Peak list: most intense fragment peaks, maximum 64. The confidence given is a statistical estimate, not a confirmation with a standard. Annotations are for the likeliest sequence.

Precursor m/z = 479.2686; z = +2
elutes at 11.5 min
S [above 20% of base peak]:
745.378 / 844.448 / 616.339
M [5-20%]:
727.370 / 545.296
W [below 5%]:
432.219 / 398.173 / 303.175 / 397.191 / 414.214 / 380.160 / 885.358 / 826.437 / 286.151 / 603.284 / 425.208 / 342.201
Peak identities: y2 at 303.175, y3 at 432.219, y4 at 545.296, y5 at 616.339, y6 at 745.378, y7 at 844.448, b3 at 342.201, y2-NH3 at 286.151, y3-H2O at 414.214, y6-H2O at 727.370, y7-H2O at 826.437
Top hit: IVEALEQR, probability 0.99
Elemental formula: C41H72N12O14 | Monoisotopic mass: 956.5291 Da | Cleavages seen: 6 of 7 | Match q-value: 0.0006 | Measured neutral mass: 956.523 Da

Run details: The digest was prepared with trypsin. Acquisition was done on timsTOF Pro.